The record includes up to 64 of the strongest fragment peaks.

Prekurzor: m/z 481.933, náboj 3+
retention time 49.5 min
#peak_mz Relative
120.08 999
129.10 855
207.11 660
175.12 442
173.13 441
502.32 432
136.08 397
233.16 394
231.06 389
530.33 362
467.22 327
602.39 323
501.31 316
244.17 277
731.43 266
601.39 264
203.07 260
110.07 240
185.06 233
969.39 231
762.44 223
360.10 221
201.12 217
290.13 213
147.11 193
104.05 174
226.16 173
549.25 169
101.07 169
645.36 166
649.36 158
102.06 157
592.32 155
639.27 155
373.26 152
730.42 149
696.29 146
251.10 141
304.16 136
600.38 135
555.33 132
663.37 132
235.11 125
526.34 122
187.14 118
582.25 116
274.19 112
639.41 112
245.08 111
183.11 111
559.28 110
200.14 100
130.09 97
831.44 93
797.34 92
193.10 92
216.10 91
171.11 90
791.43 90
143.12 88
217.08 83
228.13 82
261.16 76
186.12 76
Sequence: FLDEDGKLGPKPK (confidence 90%)
Modified residues: none
Calculated monoisotopic mass: 1442.7769 Da
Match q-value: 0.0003
Measured neutral mass: 1442.777 Da
Order not shown by the fragments: F1-L2, D3-K7, G9-K11
Identified fragments: 120.08 (immonium F), 129.10 (y1-H2O), 233.16 (a2), 244.17 (y2), 147.11 (y1), 226.16 (y2-H2O), 102.06 (immonium E), 592.32 (y11²⁺), 526.34 (y5), 639.41 (y6), 130.09 (y1-NH3), 261.16 (b2)

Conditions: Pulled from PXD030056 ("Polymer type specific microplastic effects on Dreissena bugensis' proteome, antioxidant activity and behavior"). Species of origin: Dreissena rostriformis bugensis. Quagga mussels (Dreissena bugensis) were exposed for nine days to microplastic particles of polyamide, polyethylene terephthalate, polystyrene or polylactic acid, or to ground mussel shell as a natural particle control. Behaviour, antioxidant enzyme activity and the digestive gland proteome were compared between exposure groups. Sample conditions: material: digestive gland. The digesting enzyme was trypsin. Acquisition instrument: Q Exactive HF-X.